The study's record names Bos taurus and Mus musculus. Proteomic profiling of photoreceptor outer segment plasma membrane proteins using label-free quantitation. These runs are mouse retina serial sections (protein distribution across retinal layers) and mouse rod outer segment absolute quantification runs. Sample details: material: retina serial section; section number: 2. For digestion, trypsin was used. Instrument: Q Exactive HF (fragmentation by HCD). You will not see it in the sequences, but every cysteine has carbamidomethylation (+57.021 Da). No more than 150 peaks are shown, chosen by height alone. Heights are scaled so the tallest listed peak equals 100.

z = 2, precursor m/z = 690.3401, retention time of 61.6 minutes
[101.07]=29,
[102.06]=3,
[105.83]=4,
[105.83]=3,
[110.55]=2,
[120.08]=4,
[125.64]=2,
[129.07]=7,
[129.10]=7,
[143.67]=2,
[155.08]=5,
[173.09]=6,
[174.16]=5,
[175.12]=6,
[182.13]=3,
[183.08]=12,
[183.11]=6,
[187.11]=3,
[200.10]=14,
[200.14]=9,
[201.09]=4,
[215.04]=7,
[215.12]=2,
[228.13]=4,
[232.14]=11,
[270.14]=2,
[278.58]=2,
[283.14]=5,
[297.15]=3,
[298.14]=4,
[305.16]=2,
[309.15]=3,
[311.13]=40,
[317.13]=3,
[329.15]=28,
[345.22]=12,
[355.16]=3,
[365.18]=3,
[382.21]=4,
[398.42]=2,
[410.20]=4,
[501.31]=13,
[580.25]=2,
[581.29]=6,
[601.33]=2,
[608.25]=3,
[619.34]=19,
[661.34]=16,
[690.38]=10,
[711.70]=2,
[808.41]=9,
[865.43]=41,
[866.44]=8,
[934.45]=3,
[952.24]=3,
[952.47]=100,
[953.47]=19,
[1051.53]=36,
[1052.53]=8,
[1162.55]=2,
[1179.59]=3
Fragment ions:
imm Q: 101.07
a(1): 102.06
imm F: 120.08
a(2): 173.09
y(1): 175.12
b(2)-H2O: 183.08
internal VS: 187.11
internal AQ: 200.10
internal QV-CO: 200.14
b(2): 201.09
y(2)-NH3: 215.12
internal QV: 228.13
y(2): 232.14
b(3)-H2O: 311.13
internal CGV: 317.13
b(3): 329.15
y(3): 345.22
b(4)-H2O: 410.20
y(5): 501.31
y(11)-H2O(2+): 581.29
y(6): 661.34
y(7): 808.41
y(8): 865.43
y(8) 13C: 866.44
y(9)-H2O: 934.45
y(9): 952.47
y(9) 13C: 953.47
y(10): 1051.53
y(10) 13C: 1052.53
y(11): 1179.59
Putative peptide: EAQVSGFCGVLGR
Assignment confidence: 0.99
PTMs: only the fixed ones
Formula: C58H94N18O19S
Theoretical neutral mass: 1378.6663 Da
Mass error: -0.5 ppm
Intensity explained: 79%
Taxon: Mus musculus
Precursor neutral mass: 1378.666 Da
Residues the ladder does not order: E1-A2, G9-V10